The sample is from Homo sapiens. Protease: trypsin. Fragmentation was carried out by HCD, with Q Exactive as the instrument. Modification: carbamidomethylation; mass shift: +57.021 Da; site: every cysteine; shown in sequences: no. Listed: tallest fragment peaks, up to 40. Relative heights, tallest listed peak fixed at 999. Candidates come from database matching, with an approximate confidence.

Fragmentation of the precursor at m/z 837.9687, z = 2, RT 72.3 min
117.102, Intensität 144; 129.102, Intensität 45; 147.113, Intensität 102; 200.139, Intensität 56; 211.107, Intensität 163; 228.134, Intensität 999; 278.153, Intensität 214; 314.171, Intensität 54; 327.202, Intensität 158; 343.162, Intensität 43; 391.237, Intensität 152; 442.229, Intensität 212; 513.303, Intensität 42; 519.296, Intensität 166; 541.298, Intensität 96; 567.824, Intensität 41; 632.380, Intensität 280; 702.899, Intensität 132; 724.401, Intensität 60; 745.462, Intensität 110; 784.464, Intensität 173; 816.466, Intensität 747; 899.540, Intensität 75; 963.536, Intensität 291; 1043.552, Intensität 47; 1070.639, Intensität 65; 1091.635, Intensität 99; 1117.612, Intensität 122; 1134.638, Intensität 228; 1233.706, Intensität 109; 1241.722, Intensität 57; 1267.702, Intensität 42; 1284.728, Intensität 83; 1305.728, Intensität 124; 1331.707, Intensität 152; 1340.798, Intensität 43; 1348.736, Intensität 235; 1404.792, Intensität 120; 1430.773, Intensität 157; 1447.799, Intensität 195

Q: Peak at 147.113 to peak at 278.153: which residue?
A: The residue mass of methionine (M) is 131.040, which matches the gap of 131.040.

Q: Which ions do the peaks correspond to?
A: {"147.113": "y1 +K", "278.153": "y2 +M", "391.237": "y3 +I", "519.296": "y4 +Q", "632.380": "y5 +L", "745.462": "y6 +I", "963.536": "y8 +M(ox)A", "1134.638": "y9 +K(carb)", "567.824": "y9++", "1233.706": "y10 +V", "1348.736": "y11 +D", "1447.799": "y12 +V", "724.401": "y12++", "228.134": "b2 +VQ", "327.202": "b3 +V", "442.229": "b4 +D", "541.298": "b5 +V", "1043.552": "b9", "129.102": "y1-H2O", "899.540": "y8-CH4SO", "1070.639": "y9-CH4SO", "1117.612": "y9-NH3", "1284.728": "y11-CH4SO", "1331.707": "y11-NH3", "1430.773": "y12-NH3", "211.107": "b2-NH3", "200.139": "a2", "513.303": "a5", "314.171": "VDV internal", "343.162": "QVD internal"}

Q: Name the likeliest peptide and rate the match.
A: VQVDVK(carb)M(ox)AILQIMK, strong